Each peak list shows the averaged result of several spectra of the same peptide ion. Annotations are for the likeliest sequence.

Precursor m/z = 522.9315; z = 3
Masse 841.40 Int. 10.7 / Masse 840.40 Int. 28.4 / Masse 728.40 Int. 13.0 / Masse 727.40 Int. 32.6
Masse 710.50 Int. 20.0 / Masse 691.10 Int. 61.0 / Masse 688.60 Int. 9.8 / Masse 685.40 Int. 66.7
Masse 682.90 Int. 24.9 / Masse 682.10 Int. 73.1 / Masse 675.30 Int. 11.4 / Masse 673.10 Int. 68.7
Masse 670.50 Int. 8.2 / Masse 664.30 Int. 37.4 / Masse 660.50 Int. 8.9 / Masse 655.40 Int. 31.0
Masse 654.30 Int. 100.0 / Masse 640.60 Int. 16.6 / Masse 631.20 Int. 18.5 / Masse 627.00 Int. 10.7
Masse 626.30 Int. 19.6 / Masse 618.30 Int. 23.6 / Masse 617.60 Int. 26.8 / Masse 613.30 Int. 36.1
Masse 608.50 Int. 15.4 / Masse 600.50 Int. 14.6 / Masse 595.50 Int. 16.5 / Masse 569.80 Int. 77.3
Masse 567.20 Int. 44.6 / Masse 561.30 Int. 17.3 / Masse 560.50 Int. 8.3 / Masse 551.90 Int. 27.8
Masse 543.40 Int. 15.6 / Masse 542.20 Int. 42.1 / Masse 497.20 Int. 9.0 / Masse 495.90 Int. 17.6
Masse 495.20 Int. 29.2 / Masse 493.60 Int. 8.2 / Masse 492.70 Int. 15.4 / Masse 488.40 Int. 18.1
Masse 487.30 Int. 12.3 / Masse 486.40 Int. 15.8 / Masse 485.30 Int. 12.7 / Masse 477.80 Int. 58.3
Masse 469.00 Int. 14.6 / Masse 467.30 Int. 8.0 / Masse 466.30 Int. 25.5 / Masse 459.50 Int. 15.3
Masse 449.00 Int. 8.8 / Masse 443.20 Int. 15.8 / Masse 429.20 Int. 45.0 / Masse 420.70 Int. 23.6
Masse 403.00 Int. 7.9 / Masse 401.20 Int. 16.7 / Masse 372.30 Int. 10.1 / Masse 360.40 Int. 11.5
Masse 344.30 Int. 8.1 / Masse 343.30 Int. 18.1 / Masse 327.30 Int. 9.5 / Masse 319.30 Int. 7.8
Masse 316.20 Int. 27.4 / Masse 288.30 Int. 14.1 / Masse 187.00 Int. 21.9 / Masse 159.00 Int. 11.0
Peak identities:
187.00: b2
316.20: b3
319.30: y3
420.70: y7^2
429.20: b4
466.30: y4
467.30: y4 M+1
477.80: y8^2
542.20: b5
567.20: y5
569.80: y10^2
613.30: b6
626.30: y11^2
654.30: y6
655.40: y6 M+1
660.50: b12^2
691.10: y12^2
727.40: b7
728.40: b7 M+1
840.40: y7
841.40: y7 M+1
Top hit: GEEILANWSTFATK [99%]
PTMs: none | Molecular formula: C71H107N17O23 | Matched intensity: 46% | Protein match: Glutamate synthase [NADPH] large chain (gltB, P09831) | Residues: 1443-1456 | Taxon: Escherichia coli

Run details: The biological source of the sample is Escherichia coli. The fragments were produced by CID. Expect fragment mass errors of up to 0.5 m/z.